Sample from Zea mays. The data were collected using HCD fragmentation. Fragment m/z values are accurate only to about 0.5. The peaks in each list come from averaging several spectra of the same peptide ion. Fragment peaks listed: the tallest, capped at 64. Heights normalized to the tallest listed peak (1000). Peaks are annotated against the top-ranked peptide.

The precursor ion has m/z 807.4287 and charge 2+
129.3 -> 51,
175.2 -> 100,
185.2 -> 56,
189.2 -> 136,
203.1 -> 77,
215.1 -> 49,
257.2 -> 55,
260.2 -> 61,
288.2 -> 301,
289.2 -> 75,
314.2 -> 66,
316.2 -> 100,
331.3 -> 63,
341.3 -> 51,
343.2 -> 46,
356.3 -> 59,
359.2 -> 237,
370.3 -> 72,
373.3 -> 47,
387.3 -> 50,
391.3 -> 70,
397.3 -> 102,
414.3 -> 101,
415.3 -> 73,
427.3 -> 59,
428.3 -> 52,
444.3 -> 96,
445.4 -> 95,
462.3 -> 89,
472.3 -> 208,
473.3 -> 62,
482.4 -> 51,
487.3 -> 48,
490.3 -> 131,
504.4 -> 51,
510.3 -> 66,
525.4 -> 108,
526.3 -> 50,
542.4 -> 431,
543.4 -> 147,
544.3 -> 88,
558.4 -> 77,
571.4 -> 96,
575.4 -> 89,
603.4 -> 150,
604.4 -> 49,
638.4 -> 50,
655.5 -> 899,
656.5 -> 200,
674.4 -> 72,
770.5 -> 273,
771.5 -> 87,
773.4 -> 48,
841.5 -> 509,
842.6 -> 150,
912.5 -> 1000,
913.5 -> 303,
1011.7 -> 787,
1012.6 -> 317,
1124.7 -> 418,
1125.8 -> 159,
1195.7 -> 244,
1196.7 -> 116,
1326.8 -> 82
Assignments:
175.2	y1
445.4	y4
542.4	y5
655.5	y6
770.5	y7
841.5	y8
912.5	y9
1011.7	y10
1124.7	y11
1195.7	y12
1326.8	y13
189.2	b2
288.2	b3
490.3	b5
603.4	b6
773.4	b8
370.3	y3-H2O
427.3	y4-H2O
525.4	y5-NH3
638.4	y6-NH3
472.3	b5-H2O
260.2	a3
391.3	a4
462.3	a5
575.4	a6
674.4	a7
473.3	b5-H2O 13C
526.3	y5-NH3 13C
543.4	y5 13C
604.4	b6 13C
656.5	y6 13C
771.5	y7 13C
842.6	y8 13C
913.5	y9 13C
1012.6	y10 13C
1125.8	y11 13C
1196.7	y12 13C
Peptide call: MGVMALVAADLPGVNR, high, 99%
Chemical formula: C69H120N20O20S2 | Monoisotopic mass: 1612.8429 Da | Matched intensity: 80% | Cleavages seen: 12 of 15 | Residues the ladder does not order: M1-G2, G13-N15